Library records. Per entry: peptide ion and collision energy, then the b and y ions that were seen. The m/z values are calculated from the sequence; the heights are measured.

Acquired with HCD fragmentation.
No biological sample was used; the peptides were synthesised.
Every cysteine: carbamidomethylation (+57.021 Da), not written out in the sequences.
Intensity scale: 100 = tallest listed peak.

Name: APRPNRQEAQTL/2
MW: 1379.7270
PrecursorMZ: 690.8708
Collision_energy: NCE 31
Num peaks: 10
132.102 9 y1
233.150 29 y2
325.198 43 b3
475.252 100 b8++
510.770 25 b9++
574.800 28 b10++
606.826 31 y10++
625.323 36 b11++
655.352 14 y11++
1056.543 90 y9

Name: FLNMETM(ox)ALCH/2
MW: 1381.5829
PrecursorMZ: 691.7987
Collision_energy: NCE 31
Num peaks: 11
156.077 100 y1
261.160 65 b2
316.107 84 y2
375.203 77 b3
429.191 34 y3
500.229 50 y4
647.264 23 y5
748.312 60 y6
877.354 51 y7
1008.395 49 y8
1122.438 77 y9

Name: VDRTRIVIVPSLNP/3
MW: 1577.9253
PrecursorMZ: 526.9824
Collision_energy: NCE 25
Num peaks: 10
116.071 41 y1
230.114 6 y2
477.298 1 b8++
526.832 11 b9++
527.282 9 y5
575.359 1 b10++
604.872 1 y11++
618.875 29 b11++
675.417 53 b12++
732.438 100 b13++

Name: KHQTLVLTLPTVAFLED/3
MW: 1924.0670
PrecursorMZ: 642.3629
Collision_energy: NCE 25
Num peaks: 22
134.045 23 y1
263.087 28 y2
354.214 4 b6++
376.171 10 y3
410.756 8 b7++
461.279 14 b8++
517.821 23 b9++
523.240 2 y4
594.277 3 y5
608.352 4 b5
616.872 5 b11++
666.406 14 b12++
701.924 91 b13++
707.420 4 b6
775.459 100 b14++
820.504 4 b7
832.001 56 b15++
891.446 17 y8
896.522 18 b16++
921.552 6 b8
1004.530 2 y9
1034.636 10 b9

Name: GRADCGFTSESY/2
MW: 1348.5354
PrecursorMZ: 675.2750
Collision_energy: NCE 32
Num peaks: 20
182.081 96 y1
214.130 4 b2
269.113 100 y2
285.167 3 b3
309.127 4 b6++
382.661 9 b7++
398.156 3 y3
400.194 31 b4
433.185 16 b8++
476.701 3 b9++
485.188 1 y4
541.222 2 b10++
560.225 10 b5
584.738 2 b11++
617.246 39 b6
764.314 67 b7
865.362 47 b8
952.394 36 b9
1081.437 80 b10
1168.469 19 b11

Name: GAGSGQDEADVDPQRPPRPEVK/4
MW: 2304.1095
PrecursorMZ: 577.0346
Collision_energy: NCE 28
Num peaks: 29
129.066 50 b2
147.113 9 y1
186.087 33 b3
246.181 24 y2
273.119 20 b4
330.141 10 b5
401.903 32 y10+++
411.745 4 y7++
458.199 3 b6
473.269 15 y12+++
511.611 9 y13+++
535.290 14 y14+++
578.304 12 y15+++
602.352 79 y10++
616.646 48 y16+++
659.333 21 y17+++
659.865 23 y11++
678.340 72 y18+++
687.319 4 b20+++
707.350 32 y19+++
709.399 23 y12++
720.342 24 b21+++
726.358 100 y20+++
766.913 38 y13++
802.431 50 y14++
866.952 20 y15++
888.333 4 b10
924.466 51 y16++
1017.006 4 y18++

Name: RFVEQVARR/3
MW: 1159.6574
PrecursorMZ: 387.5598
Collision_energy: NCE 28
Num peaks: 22
166.114 1 y2++
175.119 40 y1
201.632 3 y3++
251.166 6 y4++
266.648 6 b4++
304.177 17 b2
315.196 55 y5++
330.677 4 b5++
331.220 3 y2
379.717 6 y6++
380.211 2 b6++
402.257 21 y3
403.245 40 b3
429.251 17 y7++
493.780 26 b8++
501.326 7 y4
502.785 100 y8++
532.288 65 b4
629.384 3 y5
660.346 32 b5
759.415 3 b6
830.452 6 b7